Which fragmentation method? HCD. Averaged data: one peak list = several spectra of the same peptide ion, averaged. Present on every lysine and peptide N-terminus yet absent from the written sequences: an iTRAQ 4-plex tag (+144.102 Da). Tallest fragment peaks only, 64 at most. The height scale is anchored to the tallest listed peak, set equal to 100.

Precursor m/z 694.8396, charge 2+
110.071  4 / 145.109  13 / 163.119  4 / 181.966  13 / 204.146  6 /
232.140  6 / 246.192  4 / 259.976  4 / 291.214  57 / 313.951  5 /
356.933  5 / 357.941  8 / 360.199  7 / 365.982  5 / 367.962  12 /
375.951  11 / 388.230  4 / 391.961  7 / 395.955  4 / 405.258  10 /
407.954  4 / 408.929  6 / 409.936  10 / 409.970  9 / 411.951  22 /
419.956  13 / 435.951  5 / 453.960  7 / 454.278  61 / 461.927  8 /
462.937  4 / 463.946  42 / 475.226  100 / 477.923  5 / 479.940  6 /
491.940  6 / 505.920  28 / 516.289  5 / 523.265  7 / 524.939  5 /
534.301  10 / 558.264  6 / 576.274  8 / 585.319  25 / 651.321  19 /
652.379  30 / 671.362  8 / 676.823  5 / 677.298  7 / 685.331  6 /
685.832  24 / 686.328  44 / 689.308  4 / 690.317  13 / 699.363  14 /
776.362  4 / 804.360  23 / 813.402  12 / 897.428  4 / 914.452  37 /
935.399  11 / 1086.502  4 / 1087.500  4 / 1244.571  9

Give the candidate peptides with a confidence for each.
SAGDTNNMYK
P(correct): 0.99

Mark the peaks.
tag ion (145.109), a1 (204.146), b1 (232.140), y1 (291.214), b3 (360.199), y2 (454.278), b4 (475.226), b5-H2O (558.264), b5 (576.274), y3 (585.319), precursor-H2O²⁺ (685.832), precursor-NH3²⁺ (686.328), b6 (690.317), y4 (699.363), a7 (776.362), b7 (804.360), y5 (813.402), y6-NH3 (897.428), y6 (914.452), b8 (935.399), y8 (1086.502), y8 13C (1087.500)

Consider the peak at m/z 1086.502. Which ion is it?
What appears at m/z 1086.502 is y8, namely the last 8 residues (GDTNNMYK), charge 1+.